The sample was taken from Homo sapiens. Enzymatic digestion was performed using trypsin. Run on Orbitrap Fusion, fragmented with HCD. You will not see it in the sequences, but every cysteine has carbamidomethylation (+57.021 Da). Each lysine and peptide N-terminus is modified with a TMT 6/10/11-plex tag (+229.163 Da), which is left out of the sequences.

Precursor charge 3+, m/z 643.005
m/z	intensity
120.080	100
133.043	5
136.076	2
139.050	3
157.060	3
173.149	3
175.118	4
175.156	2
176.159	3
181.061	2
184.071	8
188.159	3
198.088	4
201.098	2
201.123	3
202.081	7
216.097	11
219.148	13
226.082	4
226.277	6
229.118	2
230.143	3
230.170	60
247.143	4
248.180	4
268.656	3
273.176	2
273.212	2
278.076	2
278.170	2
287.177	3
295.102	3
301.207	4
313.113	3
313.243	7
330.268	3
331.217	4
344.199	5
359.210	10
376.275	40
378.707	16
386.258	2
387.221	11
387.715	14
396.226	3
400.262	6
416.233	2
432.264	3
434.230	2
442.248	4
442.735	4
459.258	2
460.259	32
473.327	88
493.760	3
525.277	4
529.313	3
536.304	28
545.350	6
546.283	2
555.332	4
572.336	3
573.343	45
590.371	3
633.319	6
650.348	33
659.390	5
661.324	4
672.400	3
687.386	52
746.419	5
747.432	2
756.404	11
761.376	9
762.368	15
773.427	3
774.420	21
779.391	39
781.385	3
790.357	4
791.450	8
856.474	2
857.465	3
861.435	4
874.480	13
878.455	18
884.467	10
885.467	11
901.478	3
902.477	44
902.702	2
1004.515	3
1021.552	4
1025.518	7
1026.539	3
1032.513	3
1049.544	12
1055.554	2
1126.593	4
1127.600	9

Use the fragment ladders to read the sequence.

The precursor ion (m/z 643.005, charge 3+) has a neutral mass of 1925.993 Da.

y ladder, starting at 19.018 for water plus a proton, read from the C-terminus:
y1 376.275: +357.257 = K(+229.16)
y2 536.304: +160.029 = C(+57.02)
y3 650.348: +114.044 = N
y4 779.391: +129.043 = E
y5 878.455: +99.064 = V
y6 1025.518: +147.063 = F
What is left from the last y ion to MH+: 901.48 = a stretch of undetermined residues

Take a proton (1.007) as the start and read the b series from the N-terminus:
b1 359.210: +358.203 = E with the terminal +229.16
b2 460.259: +101.049 = T
b3 573.343: +113.084 = L/I
b4 687.386: +114.043 = N
b5 774.420: +87.034 = S
b6 902.477: +128.057 = Q
b7 1049.544: +147.067 = F

The matched peptide reads ETLNSQFVENCK and has a calculated mass of 1925.992 Da. The ladders do not distinguish L from I.

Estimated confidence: 99%
Fragment assignments: 120.080 imm(F) | 133.043 imm(C(cam)) | 184.071 int. NS-H2O | 198.088 int. SQ-H2O | 201.123 int. VE-CO | 202.081 int. NS | 216.097 int. SQ | 219.148 int. FV-CO | 229.118 int. VE | 230.170 cleaved tag | 247.143 int. FV | 268.656 y2(2+) | 331.217 a1 | 359.210 b1 | 376.275 y1 | 432.264 a2 | 442.248 b2-H2O | 460.259 b2 | 536.304 y2 | 545.350 a3 | 555.332 b3-H2O | 573.343 b3 | 633.319 y3-NH3 | 650.348 y3 | 659.390 a4 | 687.386 b4 | 746.419 a5 | 756.404 b5-H2O | 761.376 y4-H2O | 762.368 y4-NH3 | 774.420 b5 | 779.391 y4 | 861.435 y5-NH3 | 874.480 a6 | 878.455 y5 | 884.467 b6-H2O | 885.467 b6-H2O iso1 | 902.477 b6 | 1021.552 a7 | 1025.518 y6 | 1032.513 b7-NH3 | 1049.544 b7